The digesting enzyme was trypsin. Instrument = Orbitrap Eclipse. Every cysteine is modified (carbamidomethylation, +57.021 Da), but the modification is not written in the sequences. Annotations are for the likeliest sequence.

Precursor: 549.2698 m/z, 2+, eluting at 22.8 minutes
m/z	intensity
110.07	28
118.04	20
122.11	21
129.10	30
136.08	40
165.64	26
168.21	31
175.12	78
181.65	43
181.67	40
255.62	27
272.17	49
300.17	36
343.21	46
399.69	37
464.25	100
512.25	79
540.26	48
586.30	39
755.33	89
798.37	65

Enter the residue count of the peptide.
The peptide is 9 residues long.

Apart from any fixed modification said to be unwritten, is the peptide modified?
Yes, acetylation on the N-terminus.

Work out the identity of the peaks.
mz,ion
175.12,y1
343.21,y3
586.30,y5
798.37,y7
399.69,y7++
300.17,b2
512.25,b4
755.33,b6
272.17,a2
540.26,precursor-H2O++

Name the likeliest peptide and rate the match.
(+42.01)-TRPDNEPAR
How sure: confident

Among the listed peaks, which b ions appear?
b2, b4 and b6.

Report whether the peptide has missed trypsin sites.
Count: 0.

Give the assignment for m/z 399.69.
m/z 399.69 = y7++; the last 7 residues (PDNEPAR), charge 2+.